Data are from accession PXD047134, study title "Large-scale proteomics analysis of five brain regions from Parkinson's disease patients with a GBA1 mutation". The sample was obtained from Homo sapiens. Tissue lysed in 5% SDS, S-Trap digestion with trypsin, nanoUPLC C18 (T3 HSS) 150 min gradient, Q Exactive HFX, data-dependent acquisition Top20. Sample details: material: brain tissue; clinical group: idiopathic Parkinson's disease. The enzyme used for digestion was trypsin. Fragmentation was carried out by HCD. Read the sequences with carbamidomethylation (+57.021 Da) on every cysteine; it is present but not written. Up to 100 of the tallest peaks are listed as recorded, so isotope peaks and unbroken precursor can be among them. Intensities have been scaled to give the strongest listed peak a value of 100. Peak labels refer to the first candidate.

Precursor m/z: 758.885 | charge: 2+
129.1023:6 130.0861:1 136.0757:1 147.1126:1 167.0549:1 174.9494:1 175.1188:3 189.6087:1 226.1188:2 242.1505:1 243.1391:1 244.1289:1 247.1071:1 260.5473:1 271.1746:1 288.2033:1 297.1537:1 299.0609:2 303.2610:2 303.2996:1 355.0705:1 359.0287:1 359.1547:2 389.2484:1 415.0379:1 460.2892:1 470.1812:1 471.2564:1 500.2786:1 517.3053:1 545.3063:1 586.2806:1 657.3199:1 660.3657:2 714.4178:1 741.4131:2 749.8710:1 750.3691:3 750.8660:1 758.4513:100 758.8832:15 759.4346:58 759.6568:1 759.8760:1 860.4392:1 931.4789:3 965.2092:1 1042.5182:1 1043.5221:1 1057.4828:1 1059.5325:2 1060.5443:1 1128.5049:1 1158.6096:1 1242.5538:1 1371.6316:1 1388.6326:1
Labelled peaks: 147.1126 (y1), 389.2484 (y3), 460.2892 (y4), 660.3657 (y6), 860.4392 (y8), 931.4789 (y9), 1059.5325 (y10), 1158.6096 (y11), 244.1289 (b2), 359.1547 (b3), 586.2806 (b5), 657.3199 (b6), 1057.4828 (b10), 1128.5049 (b11), 1242.5538 (b12), 129.1023 (y1-H2O), 130.0861 (y1-NH3), 1042.5182 (y10-NH3), 1371.6316 (y13-NH3), 226.1188 (b2-H2O), 749.8710 (prec-H2O 2+), 750.3691 (prec-NH3 2+), 758.8832 (prec 2+), 750.8660 (prec-NH3 2+ M+1), 1043.5221 (y10-NH3 M+1), 1060.5443 (y10 M+1)
Top hit: KDDVQAAEAEANKK
Probability: 99%
Elemental formula: C62H105N19O25
Monoisotopic mass: 1515.7529 Da
Matched intensity: 23%
Cleavages seen: 10 of 13
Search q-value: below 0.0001
Protein: Neuromodulin (GAP43, P17677)
Organism: Homo sapiens
Precursor neutral mass: 1515.755 Da
Order not fixed by the main ion series: K1-D2, A7-E8, A9-E10